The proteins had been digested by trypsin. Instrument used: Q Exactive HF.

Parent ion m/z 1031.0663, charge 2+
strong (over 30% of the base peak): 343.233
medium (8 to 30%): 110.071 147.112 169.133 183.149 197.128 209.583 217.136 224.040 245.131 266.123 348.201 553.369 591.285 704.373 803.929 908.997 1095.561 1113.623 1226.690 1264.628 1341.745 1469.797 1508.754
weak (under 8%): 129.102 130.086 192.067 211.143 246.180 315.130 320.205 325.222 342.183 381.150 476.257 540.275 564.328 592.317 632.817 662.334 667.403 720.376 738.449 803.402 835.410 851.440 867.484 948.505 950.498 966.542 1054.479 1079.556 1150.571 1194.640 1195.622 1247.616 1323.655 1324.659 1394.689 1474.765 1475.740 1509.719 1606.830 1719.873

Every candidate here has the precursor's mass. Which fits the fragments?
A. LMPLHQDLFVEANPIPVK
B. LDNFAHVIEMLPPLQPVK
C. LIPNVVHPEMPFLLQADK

LMPLHQDLFVEANPIPVK, labeled A. Per candidate, the matched b and y ions number 27 for A, 3 for B and 1 for C.

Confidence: 0.99
Ion assignments:
147.112  y1
246.180  y2
343.233  y3
553.369  y5
667.403  y6
738.449  y7
867.484  y8
966.542  y9
1113.623  y10
1226.690  y11
1341.745  y12
1469.797  y13
1606.830  y14
803.929  y14++
908.997  y16++
245.131  b2
342.183  b3
592.317  b5
720.376  b6
835.410  b7
948.505  b8
1095.561  b9
1194.640  b10
1323.655  b11
662.334  b11++
1394.689  b12
1508.754  b13
803.402  b14++
129.102  y1-H2O
130.086  y1-NH3
325.222  y3-H2O
851.440  b15-NH3++
217.136  a2
564.328  a5
169.133  int(PV-CO)
183.149  int(PL-CO)
197.128  int(PV)
211.143  int(PL)
266.123  int(HQ)
315.130  int(EAN)
348.201  int(PLH)
381.150  int(HQD)
476.257  int(PLHQ)
591.285  int(PLHQD)
704.373  int(PLHQDL)
110.071  imm. H
1324.659  b11 isotope